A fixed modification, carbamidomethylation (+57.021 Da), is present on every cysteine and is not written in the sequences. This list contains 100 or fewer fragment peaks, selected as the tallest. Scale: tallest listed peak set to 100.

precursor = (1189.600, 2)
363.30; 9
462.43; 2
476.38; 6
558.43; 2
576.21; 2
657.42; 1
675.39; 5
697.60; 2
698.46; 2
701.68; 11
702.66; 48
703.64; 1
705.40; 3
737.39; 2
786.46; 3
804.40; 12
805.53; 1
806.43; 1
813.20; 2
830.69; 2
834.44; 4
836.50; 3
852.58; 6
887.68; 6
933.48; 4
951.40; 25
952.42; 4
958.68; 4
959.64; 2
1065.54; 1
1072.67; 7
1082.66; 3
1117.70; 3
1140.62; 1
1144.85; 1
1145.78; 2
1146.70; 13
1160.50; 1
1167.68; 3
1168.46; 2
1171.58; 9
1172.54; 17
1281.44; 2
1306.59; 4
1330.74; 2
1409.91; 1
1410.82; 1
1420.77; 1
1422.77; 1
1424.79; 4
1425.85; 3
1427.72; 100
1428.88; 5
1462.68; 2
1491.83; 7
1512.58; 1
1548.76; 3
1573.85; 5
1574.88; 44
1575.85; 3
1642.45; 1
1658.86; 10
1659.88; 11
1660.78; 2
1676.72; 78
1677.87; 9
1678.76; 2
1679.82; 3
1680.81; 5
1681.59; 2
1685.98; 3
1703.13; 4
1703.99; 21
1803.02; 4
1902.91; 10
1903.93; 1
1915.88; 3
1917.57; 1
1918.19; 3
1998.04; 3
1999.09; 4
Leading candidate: VDFVDVEFPEENAGQPEIPLK[+6.0201]
Confidence: high
Could also be: none found
Calculated mass: 2377.1785 Da
Intensity explained: 78%
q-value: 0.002
Source protein: Glutamine--fructose-6-phosphate aminotransferase [isomerizing] (GFA1, P14742)
Protein positions: 213-233
Measured neutral mass: 2377.185 Da
Fragment annotation: {"363.30": "y3 +PLK[+6.0201]", "476.38": "y4 +I", "702.66": "y6 +PE", "887.68": "y8 +GQ", "958.68": "y9 +A", "1072.67": "y10 +N", "1427.72": "y13 +PEE", "1574.88": "y14 +F", "1703.99": "y15 +E", "852.58": "y15^2+", "1803.02": "y16 +V", "1918.19": "y17 +D", "1082.66": "y19^2+ +FV", "576.21": "b5", "675.39": "b6 +V", "804.40": "b7 +E", "951.40": "b8 +F", "1306.59": "b11 +PEE", "1420.77": "b12 +N", "1491.83": "b13 +A", "1548.76": "b14 +G", "1676.72": "b15 +Q", "1902.91": "b17 +PE", "705.40": "y13-H2O^2+", "1685.98": "y15-H2O", "786.46": "b7-H2O", "933.48": "b8-H2O", "1658.86": "b15-H2O", "1659.88": "b15-NH3", "1998.04": "b18-H2O", "703.64": "y6 isotope", "805.53": "b7 isotope", "952.42": "b8 isotope", "1428.88": "y13 isotope", "1575.85": "y14 isotope", "1660.78": "b15-NH3 isotope", "1677.87": "b15 isotope", "1903.93": "b17 isotope"}

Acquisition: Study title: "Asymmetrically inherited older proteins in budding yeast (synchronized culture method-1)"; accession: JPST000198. Sample origin: Saccharomyces cerevisiae. The study looks for older proteins that are asymmetrically kept by budding yeast mother cells during division. Cells were synchronized in G1 with alpha-factor mating pheromone, then grown through one cycle while newly made proteins were labelled with a stable isotope amino acid. Mother and daughter cells were then separated and analysed in three datasets, each split into fractions. Protease used: trypsin. The measurements were made on LTQ Orbitrap. Fragment m/z values are accurate only to about 0.5.